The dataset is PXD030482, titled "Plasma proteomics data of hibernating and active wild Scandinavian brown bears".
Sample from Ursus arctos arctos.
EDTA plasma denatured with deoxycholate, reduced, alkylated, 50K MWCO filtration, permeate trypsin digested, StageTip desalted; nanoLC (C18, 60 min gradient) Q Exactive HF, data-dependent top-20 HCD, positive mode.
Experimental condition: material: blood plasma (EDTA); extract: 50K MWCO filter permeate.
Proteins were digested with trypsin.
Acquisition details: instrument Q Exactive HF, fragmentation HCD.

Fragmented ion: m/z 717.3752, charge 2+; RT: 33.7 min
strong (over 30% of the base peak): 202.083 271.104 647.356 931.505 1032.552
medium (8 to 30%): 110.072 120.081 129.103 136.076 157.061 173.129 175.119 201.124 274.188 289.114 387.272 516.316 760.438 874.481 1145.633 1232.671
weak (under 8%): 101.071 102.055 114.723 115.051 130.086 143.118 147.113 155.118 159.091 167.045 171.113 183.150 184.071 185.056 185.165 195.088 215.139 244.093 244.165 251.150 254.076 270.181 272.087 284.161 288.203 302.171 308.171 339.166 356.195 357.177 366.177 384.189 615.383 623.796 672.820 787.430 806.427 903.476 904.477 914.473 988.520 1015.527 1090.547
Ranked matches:
1) SNSLTGNIMEIVR	99%
Modifications: none; Molecular formula: C59H104N18O21S; Calculated mass: 1432.7344 Da; Precursor error: +1.0 ppm; Explained intensity: 72%; Bond coverage: 11 of 12; Peptide ends: one end was not made by the enzyme; Order taken from the database: S1-N2
Peaks accounted for:
102.055,immonium E
173.129,internal SL-28
175.119,y1
184.071,b2-18
185.056,b2-17
201.124,internal SL
202.083,b2
215.139,internal LT
271.104,b3-18
272.087,b3-17
274.188,y2
284.161,internal SLT-18
289.114,b3
302.171,internal SLT
384.189,b4-18
387.272,y3
516.316,y4
647.356,y5
760.438,y6
874.481,y7
914.473,y8-17
931.505,y8
1015.527,y9-17
1032.552,y9
1145.633,y10
1232.671,y11